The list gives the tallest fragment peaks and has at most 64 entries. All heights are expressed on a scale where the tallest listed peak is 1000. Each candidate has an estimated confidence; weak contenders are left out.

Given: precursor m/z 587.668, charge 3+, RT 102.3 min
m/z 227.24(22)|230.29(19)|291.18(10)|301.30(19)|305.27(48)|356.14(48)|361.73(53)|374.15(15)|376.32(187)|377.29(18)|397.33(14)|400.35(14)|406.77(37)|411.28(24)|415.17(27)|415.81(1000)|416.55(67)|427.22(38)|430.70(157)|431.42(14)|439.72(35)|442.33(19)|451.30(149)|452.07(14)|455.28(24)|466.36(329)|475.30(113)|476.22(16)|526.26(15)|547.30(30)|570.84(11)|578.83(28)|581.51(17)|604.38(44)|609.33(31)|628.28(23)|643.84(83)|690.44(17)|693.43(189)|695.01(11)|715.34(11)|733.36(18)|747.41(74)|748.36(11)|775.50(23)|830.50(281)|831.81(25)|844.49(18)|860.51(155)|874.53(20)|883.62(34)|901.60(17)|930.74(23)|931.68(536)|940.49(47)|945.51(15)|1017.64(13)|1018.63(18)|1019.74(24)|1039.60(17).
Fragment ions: 376.32 y1 | 377.29 y1 isotope | 415.81 y5^2 | 430.70 b6^2 | 451.30 y6^2 | 466.36 b7^2 | 475.30 y2 | 476.22 y2 isotope | 604.38 y3 | 643.84 b10^2 | 693.43 b11^2 | 747.41 b5 | 748.36 b5 isotope | 830.50 y5 | 860.51 b6 | 883.62 y6-H2O | 931.68 b7
Peptide call: (+229.16)-MTVEGIAPEEVK(+229.16)
Confidence: 99%
Modified residues: a TMT 6/10/11-plex tag on the N-terminus and a TMT 6/10/11-plex tag on K12
Calculated mass: 1759.9796 Da
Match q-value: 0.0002
From protein: Aminoacyl tRNA synthase complex-interacting multifunctional protein 1 (PAPYR_3929, A0ABQ8UN33)
Taxon: Paratrimastix pyriformis
Order not shown by the fragments: M1-G5, P8-E9

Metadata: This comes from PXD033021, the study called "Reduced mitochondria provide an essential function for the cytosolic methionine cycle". The sample was obtained from Paratrimastix pyriformis. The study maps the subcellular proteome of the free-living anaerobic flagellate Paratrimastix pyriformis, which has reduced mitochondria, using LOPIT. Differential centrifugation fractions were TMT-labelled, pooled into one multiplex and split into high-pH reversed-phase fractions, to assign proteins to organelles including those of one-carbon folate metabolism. The proteins had been digested by trypsin. MS/MS on Orbitrap Fusion, fragmentation by CID. Fragment m/z values are accurate only to about 0.5.